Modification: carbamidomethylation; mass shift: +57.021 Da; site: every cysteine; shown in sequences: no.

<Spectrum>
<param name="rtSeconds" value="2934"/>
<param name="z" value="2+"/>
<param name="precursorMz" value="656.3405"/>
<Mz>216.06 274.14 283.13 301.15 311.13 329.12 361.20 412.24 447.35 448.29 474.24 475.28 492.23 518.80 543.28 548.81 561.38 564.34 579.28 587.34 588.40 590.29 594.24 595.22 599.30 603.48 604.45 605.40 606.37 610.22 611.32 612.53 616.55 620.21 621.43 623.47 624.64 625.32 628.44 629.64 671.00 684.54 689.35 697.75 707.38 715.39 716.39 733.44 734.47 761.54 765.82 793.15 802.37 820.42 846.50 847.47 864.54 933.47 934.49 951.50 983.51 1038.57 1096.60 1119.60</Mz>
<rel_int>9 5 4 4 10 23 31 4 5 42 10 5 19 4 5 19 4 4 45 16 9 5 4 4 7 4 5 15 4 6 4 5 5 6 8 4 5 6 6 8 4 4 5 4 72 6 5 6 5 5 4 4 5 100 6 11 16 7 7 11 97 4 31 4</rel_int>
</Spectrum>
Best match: NTLYLQMSSVR, confident
Modifications: none
Chemical formula: C56H94N16O18S
Calculated mass: 1310.6653 Da
Precursor mass error: +0.9 ppm
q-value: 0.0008
Order not fixed by the main ion series: V10-R11
Assigned peaks: 216.06 b2 | 274.14 y2 | 301.15 a3 | 311.13 b3-H2O | 329.12 b3 | 361.20 y3 | 448.29 y4 | 474.24 b4-H2O | 492.23 b4 | 548.81 y9^2 | 561.38 y5-H2O | 579.28 y5 | 587.34 b5-H2O | 599.30 y10^2 | 605.40 b5 | 606.37 b5 M+1 | 689.35 y6-H2O | 707.38 y6 | 715.39 b6-H2O | 733.44 b6 | 802.37 y7-H2O | 820.42 y7 | 846.50 b7-H2O | 847.47 b7-NH3 | 864.54 b7 | 933.47 b8-H2O | 951.50 b8 | 983.51 y8 | 1038.57 b9 | 1096.60 y9 | 1119.60 b10-H2O

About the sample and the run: The study's record names Mus musculus and Rattus norvegicus. Conditions of this sample: material: brain membrane fraction; treatment: affinity purification with anti-NLGN3; method: Orbitrap Elite, CID top10. Protein digestion was performed with trypsin. Fragmented using CID. Fragment m/z values are accurate only to about 0.5.